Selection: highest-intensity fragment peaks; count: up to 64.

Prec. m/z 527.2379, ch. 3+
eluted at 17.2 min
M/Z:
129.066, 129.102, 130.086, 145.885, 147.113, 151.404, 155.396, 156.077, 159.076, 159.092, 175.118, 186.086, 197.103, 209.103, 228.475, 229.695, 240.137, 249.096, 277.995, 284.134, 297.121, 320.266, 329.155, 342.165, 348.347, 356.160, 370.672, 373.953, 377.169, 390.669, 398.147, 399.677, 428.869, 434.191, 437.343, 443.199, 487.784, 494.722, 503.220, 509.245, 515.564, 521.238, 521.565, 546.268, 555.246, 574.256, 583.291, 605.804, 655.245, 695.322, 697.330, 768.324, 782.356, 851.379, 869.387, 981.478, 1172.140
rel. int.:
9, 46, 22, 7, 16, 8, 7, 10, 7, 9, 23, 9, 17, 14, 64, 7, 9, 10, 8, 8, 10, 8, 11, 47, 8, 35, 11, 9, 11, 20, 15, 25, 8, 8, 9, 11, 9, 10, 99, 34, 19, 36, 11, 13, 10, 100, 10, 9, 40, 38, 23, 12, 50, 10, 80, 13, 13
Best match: GRSSDAHSSWYNGR
P(correct): 99%
Competing matches: none
Modifications: none
Formula: C65H94N24O23
Theoretical neutral mass: 1578.6924 Da
Precursor error: -0.3 ppm
Backbone bonds with an ion: 7 of 13
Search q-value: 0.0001
Taxon: Homo sapiens
Order not shown by the fragments: G1-D5, Y11-G13
Annotation:
159.092  immonium W
175.118  y1
186.086  b4-17(2+)
197.103  b2-17
209.103  internal-AH
284.134  b3-17
329.155  y3-17
356.160  b7(2+)
390.669  b8-18(2+)
399.677  b8(2+)
434.191  b9-18(2+)
494.722  y8-18(2+)
503.220  b5
509.245  y4
521.238  prec-18(3+)
521.565  prec-17(3+)
574.256  b6
695.322  y5
782.356  y6
851.379  y7-18
869.387  y7

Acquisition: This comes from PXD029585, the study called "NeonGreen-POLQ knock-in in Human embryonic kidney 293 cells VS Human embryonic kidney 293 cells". Sampled organism(s): Homo sapiens. Sample conditions: strain: HEK-293T; material: nuclear extract; extract: mNeonGreen-Trap immunoprecipitation. Proteolysis: trypsin. Note that the data were acquired on Orbitrap Exploris 480 with HCD fragmentation.